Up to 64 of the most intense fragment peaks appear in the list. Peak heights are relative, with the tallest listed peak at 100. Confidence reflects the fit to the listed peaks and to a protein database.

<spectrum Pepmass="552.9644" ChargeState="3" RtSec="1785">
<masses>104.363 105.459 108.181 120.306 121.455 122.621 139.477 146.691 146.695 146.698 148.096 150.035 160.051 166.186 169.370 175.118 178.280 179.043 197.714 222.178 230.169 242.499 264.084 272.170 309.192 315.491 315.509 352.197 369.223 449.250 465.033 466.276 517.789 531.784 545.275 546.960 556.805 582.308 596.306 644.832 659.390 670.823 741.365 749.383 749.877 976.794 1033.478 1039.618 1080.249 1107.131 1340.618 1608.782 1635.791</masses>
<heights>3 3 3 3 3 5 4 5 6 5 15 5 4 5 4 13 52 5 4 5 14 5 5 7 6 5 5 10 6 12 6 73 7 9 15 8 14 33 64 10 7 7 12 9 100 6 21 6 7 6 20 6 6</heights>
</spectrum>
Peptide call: [TMT6plex]-AEDC[Carbamidomethyl]K[TMT6plex]EPPPR
Confidence: 99%
Modifications: a TMT 6/10/11-plex tag on the N-terminus, carbamidomethylation on C4 and a TMT 6/10/11-plex tag on K5 | Formula: C65[13C]8H119N17[15N]2O22S | Calculated monoisotopic mass: 1655.8707 Da | Mass error: +0.4 ppm | Share of listed intensity explained: 37% | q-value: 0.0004 | Protein: Complement factor H (CFH, A0A8C0S2A6) | Protein positions: 18-27 | Measured neutral mass: 1655.871 Da | Order not fixed by the main ion series: A1-D3, C4-K5
Annotation:
y1: 175.118
intact tag: 230.169
y2: 272.170
y3-NH3: 352.197
y3: 369.223
y4-NH3: 449.250
y4: 466.276
b5^2: 531.784
b3: 545.275
parent-H2O^3: 546.960
y7^2: 556.805
b6^2: 596.306
b7^2: 644.832

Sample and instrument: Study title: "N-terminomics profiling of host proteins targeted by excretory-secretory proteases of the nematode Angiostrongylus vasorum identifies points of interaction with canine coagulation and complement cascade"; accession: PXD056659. The study covers Canis lupus familiaris and Angiostrongylus vasorum. The enzyme used for digestion was trypsin. Tandem mass spectra were obtained on Orbitrap Fusion Lumos by means of HCD fragmentation.